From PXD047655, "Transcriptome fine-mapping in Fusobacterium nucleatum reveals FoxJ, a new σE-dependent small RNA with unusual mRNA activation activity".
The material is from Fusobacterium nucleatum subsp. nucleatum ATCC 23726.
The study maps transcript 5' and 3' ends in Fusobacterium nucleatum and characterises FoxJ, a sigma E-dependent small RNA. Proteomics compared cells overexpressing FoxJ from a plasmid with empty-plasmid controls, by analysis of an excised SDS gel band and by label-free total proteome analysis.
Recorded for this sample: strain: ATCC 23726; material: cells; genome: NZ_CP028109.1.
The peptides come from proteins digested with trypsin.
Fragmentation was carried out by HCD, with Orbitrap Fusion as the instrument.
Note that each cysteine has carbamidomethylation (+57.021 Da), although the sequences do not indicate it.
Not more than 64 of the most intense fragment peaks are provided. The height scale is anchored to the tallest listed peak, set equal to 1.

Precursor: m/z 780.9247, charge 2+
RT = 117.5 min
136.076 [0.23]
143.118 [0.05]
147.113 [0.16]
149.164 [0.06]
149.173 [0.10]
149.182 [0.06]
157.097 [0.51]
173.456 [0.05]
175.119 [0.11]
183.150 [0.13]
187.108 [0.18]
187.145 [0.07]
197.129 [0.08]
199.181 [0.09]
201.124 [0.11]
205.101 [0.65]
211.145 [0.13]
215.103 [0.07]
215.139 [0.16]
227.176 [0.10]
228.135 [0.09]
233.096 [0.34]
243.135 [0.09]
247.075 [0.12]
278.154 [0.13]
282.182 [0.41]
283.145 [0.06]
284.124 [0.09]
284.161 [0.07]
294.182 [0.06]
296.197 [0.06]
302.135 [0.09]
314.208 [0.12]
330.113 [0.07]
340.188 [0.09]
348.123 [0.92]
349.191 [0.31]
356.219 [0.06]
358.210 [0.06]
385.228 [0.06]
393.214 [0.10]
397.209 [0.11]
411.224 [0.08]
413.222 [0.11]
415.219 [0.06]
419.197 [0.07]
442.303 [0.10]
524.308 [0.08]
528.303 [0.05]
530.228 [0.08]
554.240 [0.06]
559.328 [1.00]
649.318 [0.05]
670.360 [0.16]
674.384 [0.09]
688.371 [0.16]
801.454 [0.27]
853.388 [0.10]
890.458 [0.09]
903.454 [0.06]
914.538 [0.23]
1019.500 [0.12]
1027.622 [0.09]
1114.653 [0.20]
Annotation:
147.113: y1
183.150: int PI-CO
187.108: int VS
199.181: int LI-CO
201.124: int SL
205.101: a2
211.145: int PI
215.103: int DV
215.139: int LE-CO
227.176: int LI
233.096: b2
243.135: int LE
247.075: int MD
278.154: y2
282.182: int PIA
284.124: int DVS-H2O
296.197: int SLI-H2O
302.135: int DVS
314.208: int SLI
330.113: b3-H2O
340.188: int LEP
348.123: b3
349.191: y3
356.219: int ILE
411.224: int EPIA
413.222: int PIAM
415.219: int DVSL
559.328: y5
670.360: y6-H2O
688.371: y6
801.454: y7
914.538: y8
1027.622: y9
1114.653: y10
Assignment: TMDVSLILEPIAMK
ID confidence: confident
Also possible: none found
Explained intensity: 71%; Species: Fusobacterium nucleatum; Precursor neutral mass: 1559.835 Da; Cleavage: one end was not made by the enzyme; Order not fixed by the main ion series: T1-M2, P10-I11